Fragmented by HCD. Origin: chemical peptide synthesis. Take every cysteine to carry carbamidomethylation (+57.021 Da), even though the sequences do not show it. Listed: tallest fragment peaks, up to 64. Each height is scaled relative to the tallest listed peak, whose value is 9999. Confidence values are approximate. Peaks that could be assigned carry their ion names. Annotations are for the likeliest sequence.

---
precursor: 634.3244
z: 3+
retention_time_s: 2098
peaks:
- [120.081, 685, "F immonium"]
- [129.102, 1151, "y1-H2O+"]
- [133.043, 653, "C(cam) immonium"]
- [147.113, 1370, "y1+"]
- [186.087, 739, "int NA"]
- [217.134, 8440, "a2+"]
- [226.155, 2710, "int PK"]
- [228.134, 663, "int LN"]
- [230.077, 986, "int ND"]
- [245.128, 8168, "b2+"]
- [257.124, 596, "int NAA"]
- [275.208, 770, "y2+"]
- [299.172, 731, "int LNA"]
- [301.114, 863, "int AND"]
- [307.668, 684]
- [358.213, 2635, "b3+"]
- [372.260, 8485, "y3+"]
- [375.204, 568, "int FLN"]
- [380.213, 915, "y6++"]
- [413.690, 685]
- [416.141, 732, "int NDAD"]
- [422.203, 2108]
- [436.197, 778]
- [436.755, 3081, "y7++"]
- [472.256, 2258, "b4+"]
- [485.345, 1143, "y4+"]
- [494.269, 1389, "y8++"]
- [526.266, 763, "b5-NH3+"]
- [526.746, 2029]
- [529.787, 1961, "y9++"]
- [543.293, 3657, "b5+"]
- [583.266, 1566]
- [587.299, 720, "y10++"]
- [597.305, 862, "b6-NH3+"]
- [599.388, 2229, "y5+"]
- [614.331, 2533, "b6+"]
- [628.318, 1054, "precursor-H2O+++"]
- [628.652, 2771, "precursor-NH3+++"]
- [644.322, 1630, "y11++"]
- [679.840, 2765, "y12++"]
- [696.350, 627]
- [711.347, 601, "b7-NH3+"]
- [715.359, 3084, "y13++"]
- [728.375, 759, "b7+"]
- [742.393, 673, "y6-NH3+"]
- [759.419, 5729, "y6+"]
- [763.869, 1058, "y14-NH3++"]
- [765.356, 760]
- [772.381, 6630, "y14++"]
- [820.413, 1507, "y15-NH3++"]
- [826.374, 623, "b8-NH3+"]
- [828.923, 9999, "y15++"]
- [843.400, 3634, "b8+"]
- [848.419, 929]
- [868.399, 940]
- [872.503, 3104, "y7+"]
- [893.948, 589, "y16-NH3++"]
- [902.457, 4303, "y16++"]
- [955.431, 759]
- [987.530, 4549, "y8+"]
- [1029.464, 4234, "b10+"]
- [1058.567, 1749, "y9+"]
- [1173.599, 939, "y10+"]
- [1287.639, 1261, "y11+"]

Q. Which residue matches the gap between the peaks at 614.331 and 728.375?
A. The distance between the peaks is 114.044, which fits the residue mass of asparagine (N), 114.043.

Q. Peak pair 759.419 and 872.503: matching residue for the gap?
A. Spacing 113.084 -> leucine or isoleucine (L/I), residue mass 113.084.

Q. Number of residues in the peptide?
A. 17 amino acid residues.

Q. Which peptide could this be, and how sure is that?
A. PFLNAANDADLCNLPKK
P(correct): 0.99